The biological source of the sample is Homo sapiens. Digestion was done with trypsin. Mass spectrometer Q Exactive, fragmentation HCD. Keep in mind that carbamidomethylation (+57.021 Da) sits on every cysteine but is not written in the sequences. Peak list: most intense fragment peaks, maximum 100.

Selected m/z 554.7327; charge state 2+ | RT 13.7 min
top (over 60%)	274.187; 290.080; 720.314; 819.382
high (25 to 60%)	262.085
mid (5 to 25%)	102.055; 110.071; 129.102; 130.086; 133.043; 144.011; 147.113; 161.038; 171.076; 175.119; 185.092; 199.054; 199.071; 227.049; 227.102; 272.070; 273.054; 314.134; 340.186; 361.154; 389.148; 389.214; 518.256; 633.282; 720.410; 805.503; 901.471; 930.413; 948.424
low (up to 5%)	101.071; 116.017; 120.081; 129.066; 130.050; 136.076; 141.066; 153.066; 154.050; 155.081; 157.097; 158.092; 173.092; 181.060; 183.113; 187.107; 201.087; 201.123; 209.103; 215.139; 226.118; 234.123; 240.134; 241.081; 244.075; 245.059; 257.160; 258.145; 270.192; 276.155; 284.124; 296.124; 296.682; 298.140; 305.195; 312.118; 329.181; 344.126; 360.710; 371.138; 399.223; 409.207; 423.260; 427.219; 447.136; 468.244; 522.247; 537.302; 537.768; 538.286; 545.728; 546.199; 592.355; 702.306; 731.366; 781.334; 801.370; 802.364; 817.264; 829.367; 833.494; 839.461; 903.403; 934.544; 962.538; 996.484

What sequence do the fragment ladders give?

At charge 2+, a precursor m/z of 554.7327 gives a neutral mass of 1107.451 Da.

The y ladder begins at 19.018 (water plus a proton) and is read from the C-terminus:
y1 175.119: +156.101 = R
y2 274.187: +99.068 = V
y3 389.214: +115.027 = tentatively D
y4 518.256: +129.042 = E
y5 633.282: +115.026 = D
y6 720.314: +87.032 = S
y7 819.382: +99.068 = V
y8 948.424: +129.042 = E
MH+ exceeds the last y ion by 160.03, corresponding to C(+57.02)

b ladder as read from the N-terminus, with a proton (1.007) as the base:
b2 290.080: +289.073 = a gap (could be C(+57.02) + E, in either order)
b3 389.148: +99.068 = V

Partial sequence: CEVSDE<115.027>VR.

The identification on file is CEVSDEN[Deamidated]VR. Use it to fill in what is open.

Gap 115.027 -> N[Deamidated] (115.027)
The peptide's calculated mass is 1107.450 Da.

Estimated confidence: 99%
Explained peaks:
102.06  Imm-E
133.04  a1
158.09  y1-NH3
175.12  y1
187.11  internal-VS
257.16  y2-NH3
262.09  a2
272.07  b2-H2O
274.19  y2
290.08  b2
361.15  a3
371.14  b3-H2O
389.15  b3
389.21  y3
447.14  internal-SDEN[Deamidated]
518.26  y4
545.73  precursor-H2O^2
633.28  y5
702.31  y6-H2O
720.31  y6
801.37  y7-H2O
802.36  y7-NH3
817.26  b7-H2O
819.38  y7
930.41  y8-H2O
948.42  y8